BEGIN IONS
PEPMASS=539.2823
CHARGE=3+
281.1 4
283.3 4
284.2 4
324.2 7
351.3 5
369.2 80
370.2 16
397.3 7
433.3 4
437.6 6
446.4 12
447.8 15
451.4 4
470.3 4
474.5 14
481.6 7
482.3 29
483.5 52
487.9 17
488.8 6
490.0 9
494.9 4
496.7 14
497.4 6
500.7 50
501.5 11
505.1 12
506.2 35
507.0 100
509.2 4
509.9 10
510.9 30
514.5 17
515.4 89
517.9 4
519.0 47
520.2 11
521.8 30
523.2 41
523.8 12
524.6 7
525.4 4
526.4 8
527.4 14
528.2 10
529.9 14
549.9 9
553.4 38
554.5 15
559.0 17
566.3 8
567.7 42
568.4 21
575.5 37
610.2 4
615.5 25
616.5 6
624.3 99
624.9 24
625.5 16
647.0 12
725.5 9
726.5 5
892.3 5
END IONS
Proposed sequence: RS[Phospho]PKPSSATAALPPR
Assignment confidence: 50%
Other candidates: RSPKPSS[Phospho]ATAALPPR [35%]; RSPKPS[Phospho]SATAALPPR [15%]
Protein match: Cyclin-dependent kinase-like protein (At1g12330, Q9LNB2) | Residues: 145-159 | Species: Arabidopsis thaliana | Precursor neutral mass: 1614.825 Da
Assigned peaks (top candidate): 324.2 b2, 369.2 y3, 370.2 y3 isotope, 397.3 b8-H3PO4 2+, 446.4 b8 2+, 447.8 b9-H3PO4 2+, 451.4 b4-H3PO4, 482.3 y4, 483.5 b10-H3PO4 2+, 496.7 b9 2+, 507.0 prec-H3PO4 3+, 519.0 b11-H3PO4 2+, 553.4 y5, 554.5 y5 isotope, 567.7 b11 2+, 575.5 b12-H3PO4 2+, 615.5 b12-H2O 2+, 624.3 y6 or b12 2+, 647.0 y13 2+, 725.5 y7, 726.5 y7 isotope

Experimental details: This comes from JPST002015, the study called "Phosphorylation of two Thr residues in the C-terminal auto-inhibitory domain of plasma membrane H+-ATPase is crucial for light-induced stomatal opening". Species of origin: Arabidopsis thaliana. Sample conditions: material: guard cell protoplasts; extract: phosphopeptides (HAMMOC enrichment). Enzyme: trypsin. Mass spectrometer used: LTQ Orbitrap. Fragment m/z values are accurate only to about 0.5.